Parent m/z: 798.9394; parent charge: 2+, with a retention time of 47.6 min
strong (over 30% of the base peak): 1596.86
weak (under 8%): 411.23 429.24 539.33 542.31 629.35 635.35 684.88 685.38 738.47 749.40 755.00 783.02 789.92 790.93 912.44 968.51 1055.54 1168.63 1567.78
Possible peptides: {"VEVTISN[+0.9840]DAKPVAPR": "good, 95%"}
Chemical formula: C69H117N19O24 | Calculated monoisotopic mass: 1595.8519 Da | Precursor mass error: +7.7 ppm | Bond coverage: 8 of 14 | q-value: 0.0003 | Observed mass: 1595.864 Da | Residues whose order the peaks leave open: N7-D8, A9-K10, P11-R15
Explained peaks: precursor = 1596.86, y(5) = 539.33, y(10) = 1055.54, y(12) 2+ = 635.35, y(11) = 1168.63, y(13) 2+ = 684.88, b(4)-H2O = 411.23, y(9) = 968.51, y(14) 2+ = 749.40, b(4) = 429.24, b(6) = 629.35, y(7) = 738.47, precursor-H2O 2+ = 789.92, b(9)-H2O = 912.44

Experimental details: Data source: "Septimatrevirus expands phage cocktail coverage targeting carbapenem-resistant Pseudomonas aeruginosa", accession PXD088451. Protease for the digest: trypsin. Instrument | timsTOF HT.